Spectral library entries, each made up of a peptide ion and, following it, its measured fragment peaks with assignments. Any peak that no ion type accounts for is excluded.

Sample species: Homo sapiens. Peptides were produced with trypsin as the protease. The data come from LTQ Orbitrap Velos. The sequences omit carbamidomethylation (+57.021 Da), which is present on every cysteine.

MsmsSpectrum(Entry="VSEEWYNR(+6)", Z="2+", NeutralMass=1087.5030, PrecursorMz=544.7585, msms=[(84.045, 38, "Imm-E-H2O"), (87.056, 4, "Imm-N"), (102.055, 77, "Imm-E"), (136.075, 48, "Imm-Y"), (159.092, 77, "Imm-W"), (159.113, 91, "a2"), (164.112, 11, "y1-NH3"), (169.096, 42, "b2-H2O"), (181.139, 67, "y1"), (187.107, 47, "b2"), (189.086, 36, "internal SE-CO"), (199.071, 24, "internal SE-H2O"), (217.081, 43, "internal SE"), (231.096, 6, "internal EE-CO"), (241.081, 22, "internal EE-H2O"), (259.092, 16, "internal EE"), (278.114, 11, "internal YN"), (278.154, 34, "y2-NH3"), (288.133, 4, "internal EW-CO"), (295.180, 45, "y2"), (298.139, 17, "b3-H2O"), (314.152, 6, "y4-NH3²⁺"), (316.126, 6, "internal EW"), (328.115, 4, "internal SEE-H2O"), (346.123, 29, "internal SEE"), (441.219, 24, "y3-NH3"), (458.244, 70, "y3"), (532.204, 5, "internal SEEW"), (627.299, 6, "y4-NH3"), (644.323, 100, "y4"), (755.356, 15, "y5-H2O"), (773.366, 63, "y5"), (884.396, 12, "y6-H2O"), (902.405, 40, "y6"), (971.432, 5, "y7-H2O"), (989.437, 89, "y7")])
Estimated confidence: 99%

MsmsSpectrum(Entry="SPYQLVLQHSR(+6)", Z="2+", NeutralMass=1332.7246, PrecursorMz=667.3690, msms=[(101.071, 13, "Imm-Q"), (110.072, 14, "Imm-H"), (136.076, 100, "Imm-Y"), (157.097, 68, "a2"), (181.138, 18, "y1"), (185.092, 52, "b2"), (185.165, 3, "internal LV-CO"), (213.161, 2, "internal LV"), (214.156, 7, "internal QL-CO"), (225.098, 5, "internal HS"), (233.128, 30, "internal PY-CO"), (242.149, 10, "internal QL"), (261.123, 17, "internal PY"), (266.124, 2, "internal QH"), (268.170, 15, "y2"), (292.129, 23, "internal YQ"), (330.144, 24, "b3-H2O"), (348.155, 19, "b3"), (379.209, 5, "internal LQH"), (388.202, 13, "y3-NH3"), (389.180, 28, "internal PYQ"), (405.229, 22, "y3"), (448.218, 2, "a4"), (459.189, 2, "b4-NH3"), (476.213, 20, "b4"), (484.789, 2, "y8-H2O²⁺"), (485.288, 3, "y8-H2O²⁺ M+1"), (502.267, 5, "internal PYQL"), (516.264, 8, "y4-NH3"), (533.287, 22, "y4"), (561.303, 7, "a5"), (589.298, 7, "b5"), (623.855, 2, "y10²⁺"), (629.344, 7, "y5-NH3"), (646.371, 52, "y5"), (671.343, 2, "b6-NH3"), (728.414, 5, "y6-NH3"), (745.440, 68, "y6"), (858.523, 61, "y7"), (968.568, 7, "y8-H2O"), (986.582, 38, "y8"), (1132.621, 5, "y9-NH3"), (1149.646, 28, "y9")])
Estimated confidence: 99%

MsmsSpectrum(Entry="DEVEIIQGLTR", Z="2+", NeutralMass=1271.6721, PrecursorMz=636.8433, msms=[(88.040, 4, "a1"), (101.071, 5, "Imm-Q"), (102.055, 13, "Imm-E"), (143.118, 5, "internal GL-CO"), (158.092, 8, "y1-NH3"), (171.113, 4, "internal GL"), (175.118, 23, "y1"), (197.129, 3, "internal LT-H2O"), (201.123, 17, "internal EV-CO"), (211.107, 9, "internal EV-H2O"), (215.138, 9, "internal LT"), (217.081, 60, "a2"), (229.117, 29, "internal EV"), (242.149, 5, "internal IQ"), (245.076, 100, "b2"), (259.139, 10, "y2-NH3"), (276.165, 9, "y2"), (299.171, 8, "internal IQG"), (342.201, 5, "internal VEI"), (344.144, 29, "b3"), (429.246, 4, "y4-NH3"), (446.274, 18, "y4"), (473.187, 12, "b4"), (557.307, 3, "y5-NH3"), (574.331, 29, "y5"), (586.269, 3, "b5"), (687.412, 44, "y6"), (800.498, 44, "y7"), (929.538, 40, "y8"), (1028.598, 10, "y9")])
Estimated confidence: 99%